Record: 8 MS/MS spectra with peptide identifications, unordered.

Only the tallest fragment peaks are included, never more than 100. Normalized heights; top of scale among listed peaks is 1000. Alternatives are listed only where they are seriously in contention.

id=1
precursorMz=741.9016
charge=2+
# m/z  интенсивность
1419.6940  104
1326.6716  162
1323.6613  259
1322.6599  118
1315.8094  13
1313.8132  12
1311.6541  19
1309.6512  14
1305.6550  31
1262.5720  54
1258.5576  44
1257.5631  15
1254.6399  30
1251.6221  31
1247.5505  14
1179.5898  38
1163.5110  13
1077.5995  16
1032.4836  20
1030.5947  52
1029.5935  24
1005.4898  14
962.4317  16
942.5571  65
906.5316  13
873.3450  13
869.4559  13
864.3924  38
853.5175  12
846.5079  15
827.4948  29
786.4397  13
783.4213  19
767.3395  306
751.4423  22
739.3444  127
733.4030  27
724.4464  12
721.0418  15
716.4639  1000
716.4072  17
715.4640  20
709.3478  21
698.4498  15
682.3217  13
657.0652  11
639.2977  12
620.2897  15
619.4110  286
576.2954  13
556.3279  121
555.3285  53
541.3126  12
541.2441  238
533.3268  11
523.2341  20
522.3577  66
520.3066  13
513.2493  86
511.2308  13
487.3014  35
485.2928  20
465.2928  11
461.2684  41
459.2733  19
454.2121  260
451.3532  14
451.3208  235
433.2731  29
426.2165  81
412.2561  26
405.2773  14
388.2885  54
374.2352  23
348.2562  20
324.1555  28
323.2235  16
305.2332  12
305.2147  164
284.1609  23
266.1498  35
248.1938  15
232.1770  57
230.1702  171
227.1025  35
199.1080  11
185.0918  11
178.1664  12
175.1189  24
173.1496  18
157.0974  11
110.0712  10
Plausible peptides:
* [+304.2071]-C[+45.9877]SPEPPAK[+304.2071] [probable, 85%]
Protein's organism: Mus musculus
Peaks accounted for:
| m/z | ion |
|---|---|
| 157.0974 | internal-SP-CO |
| 185.0918 | internal-SP |
| 199.1080 | internal-PE-CO |
| 227.1025 | internal-PE |
| 266.1498 | internal-PPA |
| 305.2147 | whole tag |
| 324.1555 | internal-PEP |
| 426.2165 | a1 |
| 451.3208 | y1 |
| 454.2121 | b1 |
| 513.2493 | a2 |
| 522.3577 | y2 |
| 523.2341 | b2-H2O |
| 541.2441 | b2 |
| 619.4110 | y3 |
| 620.2897 | b3-H2O |
| 698.4498 | y4-H2O |
| 716.4639 | y4 |
| 739.3444 | a4 |
| 767.3395 | b4 |
| 827.4948 | y5-H2O |
| 864.3924 | b5 |
| 942.5571 | y6 |
| 1029.5935 | y7 |
| 1032.4836 | b7 |

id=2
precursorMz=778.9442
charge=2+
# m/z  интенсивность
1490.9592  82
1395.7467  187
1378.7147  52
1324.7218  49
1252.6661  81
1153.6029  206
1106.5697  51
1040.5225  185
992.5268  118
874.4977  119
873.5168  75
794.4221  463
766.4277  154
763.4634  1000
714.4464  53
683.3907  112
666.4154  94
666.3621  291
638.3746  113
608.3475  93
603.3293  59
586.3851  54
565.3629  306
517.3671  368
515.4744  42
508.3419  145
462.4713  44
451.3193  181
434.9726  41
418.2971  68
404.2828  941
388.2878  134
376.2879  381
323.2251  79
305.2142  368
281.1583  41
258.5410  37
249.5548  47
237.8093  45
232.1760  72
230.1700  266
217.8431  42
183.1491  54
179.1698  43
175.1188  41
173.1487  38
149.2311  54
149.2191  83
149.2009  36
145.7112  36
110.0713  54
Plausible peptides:
* [+304.2071]-VLC[+45.9877]QPTGGK[+304.2071] [probable, 90%]
Peaks accounted for:
| m/z | ion |
|---|---|
| 305.2142 | whole tag |
| 376.2879 | a1 |
| 404.2828 | b1 |
| 451.3193 | y1 |
| 508.3419 | y2 |
| 517.3671 | b2 |
| 565.3629 | y3 |
| 638.3746 | a3 |
| 666.3621 | b3 |
| 666.4154 | y4 |
| 763.4634 | y5 |
| 766.4277 | a4 |
| 794.4221 | b4 |
| 873.5168 | y6-H2O |
| 874.4977 | y6-NH3 |
| 992.5268 | b6 |
| 1040.5225 | y7 |
| 1106.5697 | b8 |
| 1153.6029 | y8 |

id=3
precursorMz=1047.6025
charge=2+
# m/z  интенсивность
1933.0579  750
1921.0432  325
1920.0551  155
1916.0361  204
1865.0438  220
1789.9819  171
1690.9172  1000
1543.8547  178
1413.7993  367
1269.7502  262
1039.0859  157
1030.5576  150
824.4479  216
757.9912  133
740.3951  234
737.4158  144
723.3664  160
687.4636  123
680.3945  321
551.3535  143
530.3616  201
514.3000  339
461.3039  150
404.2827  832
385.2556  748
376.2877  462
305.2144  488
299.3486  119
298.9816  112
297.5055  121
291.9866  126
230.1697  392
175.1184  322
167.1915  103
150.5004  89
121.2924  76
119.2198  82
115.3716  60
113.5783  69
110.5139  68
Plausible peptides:
* (tmtpro)-VFEGSPK(tmtpro)PEEPLR via the M+1 peak [secure, 99%]
Matched intensity: 60%; Protein's organism: Mus musculus
Peaks accounted for:
| m/z | ion |
|---|---|
| 175.1184 | y1 |
| 305.2144 | whole tag |
| 376.2877 | a1 |
| 385.2556 | y3 |
| 404.2827 | b1 |
| 514.3000 | y4 |
| 530.3616 | internal-PK(tmtpro) |
| 551.3535 | b2 |
| 680.3945 | b3 |
| 723.3664 | y6-NH3 |
| 737.4158 | b4 |
| 740.3951 | y6 |
| 824.4479 | b5 |
| 1269.7502 | y8 |
| 1413.7993 | y10 |
| 1690.9172 | b10-H2O |

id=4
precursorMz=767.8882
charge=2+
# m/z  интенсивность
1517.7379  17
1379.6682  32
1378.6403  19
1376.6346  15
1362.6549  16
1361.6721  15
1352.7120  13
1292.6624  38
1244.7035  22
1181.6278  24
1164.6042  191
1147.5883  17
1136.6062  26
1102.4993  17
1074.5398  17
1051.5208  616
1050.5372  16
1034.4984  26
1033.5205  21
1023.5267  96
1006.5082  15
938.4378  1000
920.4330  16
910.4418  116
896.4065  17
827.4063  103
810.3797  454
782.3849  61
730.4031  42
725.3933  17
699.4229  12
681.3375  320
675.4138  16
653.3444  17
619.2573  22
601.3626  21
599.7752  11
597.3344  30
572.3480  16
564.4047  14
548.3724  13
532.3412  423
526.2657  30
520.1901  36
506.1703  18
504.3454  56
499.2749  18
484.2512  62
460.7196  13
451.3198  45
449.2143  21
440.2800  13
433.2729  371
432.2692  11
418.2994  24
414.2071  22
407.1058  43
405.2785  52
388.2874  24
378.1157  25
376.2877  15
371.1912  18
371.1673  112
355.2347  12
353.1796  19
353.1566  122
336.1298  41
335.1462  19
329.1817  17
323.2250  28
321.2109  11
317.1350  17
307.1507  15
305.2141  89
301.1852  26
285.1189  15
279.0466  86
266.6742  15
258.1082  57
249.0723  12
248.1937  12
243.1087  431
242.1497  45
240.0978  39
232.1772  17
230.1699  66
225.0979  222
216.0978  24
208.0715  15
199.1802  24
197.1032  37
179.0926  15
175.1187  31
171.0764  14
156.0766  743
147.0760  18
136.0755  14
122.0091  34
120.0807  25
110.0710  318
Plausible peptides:
* [+304.2071]-QVC[+45.9877]EQLIQSH [probable, 90%]
Protein's organism: Mus musculus
Peaks accounted for:
| m/z | ion |
|---|---|
| 110.0710 | immonium H |
| 156.0766 | y1 |
| 216.0978 | internal-QS |
| 225.0979 | y2-H2O |
| 240.0978 | internal-EQ-H2O |
| 242.1497 | internal-QL |
| 243.1087 | y2 |
| 249.0723 | internal-VC[+45.9877] |
| 258.1082 | internal-EQ |
| 279.0466 | internal-C[+45.9877]E |
| 305.2141 | whole tag |
| 329.1817 | internal-IQS |
| 353.1566 | y3-H2O |
| 353.1796 | internal-EQL-H2O |
| 355.2347 | internal-QLI |
| 371.1673 | y3 |
| 371.1912 | internal-EQL |
| 378.1157 | internal-VC[+45.9877]E |
| 405.2785 | a1 |
| 407.1058 | internal-C[+45.9877]EQ |
| 433.2729 | b1 |
| 484.2512 | y4 |
| 504.3454 | a2 |
| 506.1703 | internal-VC[+45.9877]EQ |
| 520.1901 | internal-C[+45.9877]EQL |
| 532.3412 | b2 |
| 597.3344 | y5 |
| 653.3444 | a3 |
| 681.3375 | b3 |
| 725.3933 | y6 |
| 782.3849 | a4 |
| 810.3797 | b4 |
| 910.4418 | a5 |
| 920.4330 | b5-H2O |
| 938.4378 | b5 |
| 1023.5267 | a6 |
| 1033.5205 | b6-H2O |
| 1034.4984 | b6-NH3 |
| 1051.5208 | b6 |
| 1102.4993 | y9 |
| 1136.6062 | a7 |
| 1147.5883 | b7-NH3 |
| 1164.6042 | b7 |
| 1292.6624 | b8 |

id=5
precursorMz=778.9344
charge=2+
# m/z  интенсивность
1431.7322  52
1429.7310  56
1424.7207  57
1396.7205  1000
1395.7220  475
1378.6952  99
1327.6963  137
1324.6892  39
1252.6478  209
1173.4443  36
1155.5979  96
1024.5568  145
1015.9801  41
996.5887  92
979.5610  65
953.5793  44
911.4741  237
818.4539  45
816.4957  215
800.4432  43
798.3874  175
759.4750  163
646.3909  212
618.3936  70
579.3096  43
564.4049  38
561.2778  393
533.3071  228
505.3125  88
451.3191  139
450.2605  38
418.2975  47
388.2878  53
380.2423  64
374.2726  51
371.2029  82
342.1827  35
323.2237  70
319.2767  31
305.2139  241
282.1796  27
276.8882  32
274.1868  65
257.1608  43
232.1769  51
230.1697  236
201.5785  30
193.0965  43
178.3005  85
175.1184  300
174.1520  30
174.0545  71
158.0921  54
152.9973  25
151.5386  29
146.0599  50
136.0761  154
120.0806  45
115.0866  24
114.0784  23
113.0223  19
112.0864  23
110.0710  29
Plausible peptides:
* (tmtpro)-PMILGYW(kyn)NVR [probable, 90%]
Mass error: +2.4 ppm; Matched intensity: 45%; Protein's organism: Mus musculus
Peaks accounted for:
| m/z | ion |
|---|---|
| 112.0864 | immonium R-NH3 |
| 136.0761 | immonium Y |
| 158.0921 | y1-NH3 |
| 175.1184 | y1 |
| 257.1608 | y2-NH3 |
| 274.1868 | y2 |
| 305.2139 | whole tag |
| 371.2029 | y3-NH3 |
| 374.2726 | a1 |
| 505.3125 | a2 |
| 533.3071 | b2 |
| 561.2778 | y4-NH3 |
| 618.3936 | a3 |
| 646.3909 | b3 |
| 759.4750 | b4 |
| 798.3874 | y6 |
| 816.4957 | b5 |
| 911.4741 | y7 |
| 979.5610 | b6 |
| 1024.5568 | y8 |
| 1155.5979 | y9 |

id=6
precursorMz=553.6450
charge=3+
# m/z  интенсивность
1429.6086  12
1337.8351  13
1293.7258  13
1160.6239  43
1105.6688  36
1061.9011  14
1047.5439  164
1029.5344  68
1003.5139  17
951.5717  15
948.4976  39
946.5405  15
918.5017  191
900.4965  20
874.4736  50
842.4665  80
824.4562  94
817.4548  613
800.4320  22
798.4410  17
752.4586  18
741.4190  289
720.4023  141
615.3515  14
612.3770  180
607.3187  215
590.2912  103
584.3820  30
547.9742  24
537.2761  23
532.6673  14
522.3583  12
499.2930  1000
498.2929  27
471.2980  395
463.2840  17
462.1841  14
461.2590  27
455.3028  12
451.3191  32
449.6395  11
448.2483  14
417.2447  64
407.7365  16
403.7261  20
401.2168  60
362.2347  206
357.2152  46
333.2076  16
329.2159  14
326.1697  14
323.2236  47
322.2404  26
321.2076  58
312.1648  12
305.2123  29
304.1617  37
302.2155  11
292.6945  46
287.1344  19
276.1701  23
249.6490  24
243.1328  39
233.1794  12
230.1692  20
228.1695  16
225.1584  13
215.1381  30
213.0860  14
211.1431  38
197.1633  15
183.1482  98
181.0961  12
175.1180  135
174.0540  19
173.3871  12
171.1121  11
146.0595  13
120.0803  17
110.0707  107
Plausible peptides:
* (tmtpro)-GHLETPIW(kyn)IER [probable, 90%]
Mass error: +1.2 ppm; Matched intensity: 82%; Protein's organism: Mus musculus
Peaks accounted for:
| m/z | ion |
|---|---|
| 110.0707 | immonium H |
| 175.1180 | y1 |
| 183.1482 | internal-PI-CO |
| 211.1431 | internal-PI |
| 215.1381 | internal-LE-CO |
| 243.1328 | internal-LE |
| 287.1344 | y2-NH3 |
| 304.1617 | y2 |
| 305.2123 | whole tag |
| 362.2347 | b1 |
| 401.2168 | internal-PIW(kyn) |
| 417.2447 | y3 |
| 461.2590 | b6-H2O(2+) |
| 471.2980 | a2 |
| 499.2930 | b2 |
| 584.3820 | a3 |
| 590.2912 | y4-NH3 |
| 607.3187 | y4 |
| 612.3770 | b3 |
| 720.4023 | y5 |
| 741.4190 | b4 |
| 800.4320 | y6-NH3 |
| 817.4548 | y6 |
| 824.4562 | b5-H2O |
| 842.4665 | b5 |
| 900.4965 | y7-H2O |
| 918.5017 | y7 |
| 1029.5344 | y8-H2O |
| 1047.5439 | y8 |
| 1160.6239 | y9 |

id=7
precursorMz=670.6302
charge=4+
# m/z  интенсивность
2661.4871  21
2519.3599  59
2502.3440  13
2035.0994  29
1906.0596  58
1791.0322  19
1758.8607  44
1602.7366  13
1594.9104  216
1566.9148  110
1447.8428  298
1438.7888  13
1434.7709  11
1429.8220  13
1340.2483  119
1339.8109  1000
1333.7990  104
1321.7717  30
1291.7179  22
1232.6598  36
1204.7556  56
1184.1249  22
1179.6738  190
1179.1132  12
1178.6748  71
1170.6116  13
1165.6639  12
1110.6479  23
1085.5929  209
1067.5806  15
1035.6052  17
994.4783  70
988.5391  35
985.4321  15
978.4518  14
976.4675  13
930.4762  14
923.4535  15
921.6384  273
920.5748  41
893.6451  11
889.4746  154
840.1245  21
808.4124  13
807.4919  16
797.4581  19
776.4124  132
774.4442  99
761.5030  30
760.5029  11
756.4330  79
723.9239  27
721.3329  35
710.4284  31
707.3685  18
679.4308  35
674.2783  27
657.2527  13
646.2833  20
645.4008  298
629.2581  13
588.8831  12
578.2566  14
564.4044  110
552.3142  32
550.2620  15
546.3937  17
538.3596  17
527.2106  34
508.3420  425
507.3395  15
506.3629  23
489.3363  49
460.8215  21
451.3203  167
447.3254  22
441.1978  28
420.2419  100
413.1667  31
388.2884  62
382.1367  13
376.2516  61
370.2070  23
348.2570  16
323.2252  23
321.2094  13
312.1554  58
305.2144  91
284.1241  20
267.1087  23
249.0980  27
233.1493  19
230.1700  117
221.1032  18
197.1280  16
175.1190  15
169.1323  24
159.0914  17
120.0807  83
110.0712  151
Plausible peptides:
* (tmtpro)-ALK(tmtpro)PGEENFPVDEHGK(tmtpro) [secure, 99%]
Mass error: +2.5 ppm; Matched intensity: 57%; Protein's organism: Mus musculus
Peaks accounted for:
| m/z | ion |
|---|---|
| 110.0712 | immonium H |
| 120.0807 | immonium F |
| 169.1323 | internal-PV-CO |
| 197.1280 | internal-PV |
| 249.0980 | internal-EH-H2O |
| 267.1087 | internal-EH |
| 284.1241 | internal-PGE |
| 305.2144 | whole tag |
| 312.1554 | internal-PVD |
| 348.2570 | a1 |
| 376.2516 | b1 |
| 382.1367 | internal-DEH |
| 413.1667 | internal-PGEE |
| 441.1978 | internal-PVDE |
| 451.3203 | y1 |
| 489.3363 | b2 |
| 508.3420 | y2 |
| 527.2106 | internal-PGEEN |
| 538.3596 | b5(2+) |
| 546.3937 | internal-LK(tmtpro) |
| 578.2566 | internal-PVDEH |
| 645.4008 | y3 |
| 674.2783 | internal-PGEENF |
| 756.4330 | y4-H2O |
| 774.4442 | y4 |
| 889.4746 | y5 |
| 893.6451 | a3 |
| 921.6384 | b3 |
| 988.5391 | y6 |
| 1067.5806 | y7-H2O |
| 1085.5929 | y7 |
| 1204.7556 | b6 |
| 1232.6598 | y8 |
| 1333.7990 | b7 |
| 1340.2483 | prec(2+) |
| 1429.8220 | b8-H2O |
| 1447.8428 | b8 |
| 1566.9148 | a9 |
| 1594.9104 | b9 |
| 1758.8607 | y13 |
| 1791.0322 | b11 |
| 1906.0596 | b12 |
| 2035.0994 | b13 |

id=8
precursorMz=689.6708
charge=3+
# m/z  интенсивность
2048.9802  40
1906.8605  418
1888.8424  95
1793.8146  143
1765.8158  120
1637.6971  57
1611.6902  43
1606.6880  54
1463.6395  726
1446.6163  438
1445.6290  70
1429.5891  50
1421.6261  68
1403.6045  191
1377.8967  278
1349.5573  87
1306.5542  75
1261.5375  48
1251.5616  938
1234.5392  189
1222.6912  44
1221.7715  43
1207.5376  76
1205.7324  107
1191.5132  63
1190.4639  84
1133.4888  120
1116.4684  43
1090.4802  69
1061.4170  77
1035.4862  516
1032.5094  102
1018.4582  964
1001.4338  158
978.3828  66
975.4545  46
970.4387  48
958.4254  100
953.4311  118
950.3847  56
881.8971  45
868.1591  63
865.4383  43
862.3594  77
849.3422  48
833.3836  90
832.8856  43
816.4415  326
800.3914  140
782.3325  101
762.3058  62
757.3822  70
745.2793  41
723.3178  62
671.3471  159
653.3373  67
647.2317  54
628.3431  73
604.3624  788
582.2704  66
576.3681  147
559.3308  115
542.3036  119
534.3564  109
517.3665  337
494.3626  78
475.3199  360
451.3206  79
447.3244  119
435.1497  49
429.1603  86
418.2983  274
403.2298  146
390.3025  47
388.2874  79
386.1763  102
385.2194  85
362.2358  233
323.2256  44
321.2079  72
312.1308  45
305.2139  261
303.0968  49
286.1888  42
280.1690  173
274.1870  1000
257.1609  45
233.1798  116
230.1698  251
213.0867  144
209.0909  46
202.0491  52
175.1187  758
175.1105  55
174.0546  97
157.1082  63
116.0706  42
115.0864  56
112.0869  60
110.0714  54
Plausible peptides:
* (tmtpro)-GLEPDTDW(diox)EEREVR [probable, 90%]
Mass error: +1.4 ppm; Matched intensity: 64%; Protein's organism: Mus musculus
Peaks accounted for:
| m/z | ion |
|---|---|
| 112.0869 | immonium R-NH3 |
| 157.1082 | y1-H2O |
| 175.1187 | y1 |
| 213.0867 | internal-PD |
| 257.1609 | y2-NH3 |
| 274.1870 | y2 |
| 280.1690 | y4(2+) |
| 305.2139 | whole tag |
| 362.2358 | b1 |
| 385.2194 | y3-H2O |
| 403.2298 | y3 |
| 429.1603 | internal-PDTD |
| 435.1497 | internal-TDW(diox) |
| 447.3244 | a2 |
| 475.3199 | b2 |
| 542.3036 | y4-NH3 |
| 559.3308 | y4 |
| 576.3681 | a3 |
| 604.3624 | b3 |
| 647.2317 | internal-PDTDW(diox) |
| 671.3471 | y5-NH3 |
| 723.3178 | y11-H2O(2+) |
| 800.3914 | y6-NH3 |
| 816.4415 | b5 |
| 832.8856 | b11(2+) |
| 1018.4582 | y7-NH3 |
| 1032.5094 | b7 |
| 1035.4862 | y7 |
| 1133.4888 | y8-NH3 |
| 1234.5392 | y9-NH3 |
| 1251.5616 | y9 |
| 1349.5573 | y10-NH3 |
| 1445.6290 | y11-H2O |
| 1446.6163 | y11-NH3 |
| 1463.6395 | y11 |
| 1765.8158 | a12 |
| 1793.8146 | b12 |

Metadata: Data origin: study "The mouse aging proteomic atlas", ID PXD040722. The sample analysed here came from Mus musculus. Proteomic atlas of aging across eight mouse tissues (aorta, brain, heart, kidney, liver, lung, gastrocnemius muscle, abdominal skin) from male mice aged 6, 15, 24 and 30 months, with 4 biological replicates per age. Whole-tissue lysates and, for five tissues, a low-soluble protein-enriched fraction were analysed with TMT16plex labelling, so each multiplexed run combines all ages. The proteins were cleaved with trypsin. Source instrument: Orbitrap Fusion Lumos.